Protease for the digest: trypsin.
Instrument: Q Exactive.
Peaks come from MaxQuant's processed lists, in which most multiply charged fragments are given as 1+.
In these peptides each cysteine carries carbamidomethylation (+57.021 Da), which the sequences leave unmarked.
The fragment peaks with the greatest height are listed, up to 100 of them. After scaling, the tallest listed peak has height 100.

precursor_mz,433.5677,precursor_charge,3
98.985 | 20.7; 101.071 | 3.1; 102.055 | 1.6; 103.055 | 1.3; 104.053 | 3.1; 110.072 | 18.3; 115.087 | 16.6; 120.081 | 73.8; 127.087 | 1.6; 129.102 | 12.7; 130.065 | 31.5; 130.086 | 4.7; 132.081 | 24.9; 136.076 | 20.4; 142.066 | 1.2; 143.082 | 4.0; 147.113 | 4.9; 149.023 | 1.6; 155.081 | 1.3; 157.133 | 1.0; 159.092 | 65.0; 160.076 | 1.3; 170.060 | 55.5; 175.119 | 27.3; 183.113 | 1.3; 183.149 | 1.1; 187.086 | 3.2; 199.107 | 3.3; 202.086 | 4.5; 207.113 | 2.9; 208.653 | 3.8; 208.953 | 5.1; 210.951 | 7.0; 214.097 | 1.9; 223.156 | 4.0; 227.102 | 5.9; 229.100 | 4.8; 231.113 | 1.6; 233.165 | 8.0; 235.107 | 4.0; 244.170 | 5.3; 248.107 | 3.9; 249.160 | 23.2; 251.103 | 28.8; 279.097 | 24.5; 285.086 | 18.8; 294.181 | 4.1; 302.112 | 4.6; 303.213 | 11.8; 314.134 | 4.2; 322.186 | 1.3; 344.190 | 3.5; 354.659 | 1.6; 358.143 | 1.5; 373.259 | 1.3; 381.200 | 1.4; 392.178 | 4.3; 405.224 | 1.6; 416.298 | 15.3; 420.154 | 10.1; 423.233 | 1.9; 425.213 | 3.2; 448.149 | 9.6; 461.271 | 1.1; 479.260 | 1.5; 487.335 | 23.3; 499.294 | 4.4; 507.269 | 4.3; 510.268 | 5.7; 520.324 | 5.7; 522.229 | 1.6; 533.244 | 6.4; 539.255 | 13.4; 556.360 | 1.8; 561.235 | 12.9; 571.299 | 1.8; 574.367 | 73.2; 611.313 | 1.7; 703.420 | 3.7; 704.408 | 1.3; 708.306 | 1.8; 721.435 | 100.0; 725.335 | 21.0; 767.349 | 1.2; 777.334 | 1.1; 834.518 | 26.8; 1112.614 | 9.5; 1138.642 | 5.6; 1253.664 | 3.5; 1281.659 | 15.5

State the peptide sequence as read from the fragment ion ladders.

With m/z 433.5677 and charge 3+, the precursor has a neutral mass of 1297.681 Da.

y-ion series, C-terminus onward, starting at 19.018 (water plus a proton):
y1 175.119: +156.101 = R
y2 303.213: +128.094 = K
y3 416.298: +113.085 = L/I
y4 487.335: +71.037 = A
y5 574.367: +87.032 = S
y6 721.435: +147.068 = F
y7 834.518: +113.083 = L/I
y9 1112.614: +278.096 = possibly D + Y, or F + M
Going from the last y ion to the whole peptide (MH+): 186.07 = W

Starting from a proton (1.007), the b series reads from the N-terminus:
b2 302.112: +301.105 = possibly D + W
b ion 725.335: +423.223 = a stretch of undetermined residues

Between the cleavages of b 302.112 and y 1112.614, by the precursor mass: 115.03 = D
Between the cleavages of b 302.112 and y 834.518, by the precursor mass: 163.07 = Y

The peptide that matches is WDYIFSAIKR, with a calculated mass of 1297.682 Da. The ladders do not distinguish L from I.

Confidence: firm
Ions assigned:
F immonium 120.081
Y immonium 136.076
W immonium 159.092
y1 175.119
internal FS-CO 207.113
y3++ 208.653
internal FS 235.107
y4++ 244.170
internal DY-CO 251.103
internal DY 279.097
b2 302.112
y2 303.213
internal DYI 392.178
y3 416.298
y4 487.335
y8++ 499.294
y5-H2O 556.360
y5 574.367
y6-H2O 703.420
y6-NH3 704.408
y6 721.435
b5 725.335
y7 834.518
y9 1112.614